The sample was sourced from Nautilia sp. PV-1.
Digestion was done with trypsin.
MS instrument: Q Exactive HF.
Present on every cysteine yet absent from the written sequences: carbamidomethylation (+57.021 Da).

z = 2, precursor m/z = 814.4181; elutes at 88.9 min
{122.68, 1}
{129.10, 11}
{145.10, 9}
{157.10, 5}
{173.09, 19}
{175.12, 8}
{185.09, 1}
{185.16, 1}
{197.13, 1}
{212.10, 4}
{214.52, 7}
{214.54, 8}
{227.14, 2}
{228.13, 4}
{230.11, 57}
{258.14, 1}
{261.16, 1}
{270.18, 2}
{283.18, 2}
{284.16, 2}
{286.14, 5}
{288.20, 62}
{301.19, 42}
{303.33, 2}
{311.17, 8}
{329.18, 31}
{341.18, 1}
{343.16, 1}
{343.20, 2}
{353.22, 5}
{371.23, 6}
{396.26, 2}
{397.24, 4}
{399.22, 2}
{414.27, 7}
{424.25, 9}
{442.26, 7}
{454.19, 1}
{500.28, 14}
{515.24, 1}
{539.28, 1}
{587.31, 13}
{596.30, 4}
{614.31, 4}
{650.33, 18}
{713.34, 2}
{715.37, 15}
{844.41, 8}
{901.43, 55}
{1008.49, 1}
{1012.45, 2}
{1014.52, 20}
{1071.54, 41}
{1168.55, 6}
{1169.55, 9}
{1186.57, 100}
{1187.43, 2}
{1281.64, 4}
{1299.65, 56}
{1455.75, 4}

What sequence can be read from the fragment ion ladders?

The neutral mass of the precursor (m/z 814.4181, 2+) is 1626.822 Da.

Take water plus a proton (19.018) as the start and read the y series from the C-terminus:
y1 175.12: +156.10 = R
y2 288.20: +113.08 = L/I
y4 500.28: +212.08 = a mass that would fit D + P
y5 587.31: +87.03 = S
y6 715.37: +128.06 = Q
y7 844.41: +129.04 = E
y8 901.43: +57.02 = G
y9 1014.52: +113.09 = L/I
y10 1071.54: +57.02 = G
y11 1186.57: +115.03 = possibly D
y12 1299.65: +113.08 = L/I
y? 1455.75: +156.10 = a mass that would fit R, or G + V
From: last y ion; to: whole peptide (MH+); difference: 172.08 = a mass that would fit A + T

b series from the N-terminal end, starting value H+ (1.007):
b2 173.09: +172.08 = a mass that would fit A + T
b3 230.11: +57.02 = G
b4 329.18: +99.07 = V
b5 442.26: +113.08 = L/I
b7 614.31: +172.05 = a mass that would fit D + G

What the steps support is <gap 172.08>GVL<gap 115.03>GLGEQS<gap 212.08>LR; they leave the rest open. L is written for L/I.

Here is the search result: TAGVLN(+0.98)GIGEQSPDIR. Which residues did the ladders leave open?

172.08 Da is TA, whose residues add up to 172.085.
115.03 Da is N(+0.98), whose residues add up to 115.027.
212.08 Da is PD, whose residues add up to 212.080.
The peptide's calculated mass is 1626.821 Da.

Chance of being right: 0.99
Peaks accounted for:
internal GV-CO 129.10
a2 145.10
internal GV 157.10
b2 173.09
y1 175.12
internal SP 185.09
b3-H2O 212.10
internal AGV 228.13
b3 230.11
internal GVL 270.18
internal LN(+0.98)G 286.14
y2 288.20
a4 301.19
b4-H2O 311.17
b4 329.18
internal N(+0.98)GIG 343.16
internal LN(+0.98)GI 399.22
a5 414.27
b5-H2O 424.25
b5 442.26
y4 500.28
b6-H2O 539.28
y5 587.31
b7-H2O 596.30
b7 614.31
y12(2+) 650.33
y6 715.37
y7 844.41
y8 901.43
y9 1014.52
y10 1071.54
y11-H2O 1168.55
y11-NH3 1169.55
y11 1186.57
y12-H2O 1281.64
y12 1299.65
y14 1455.75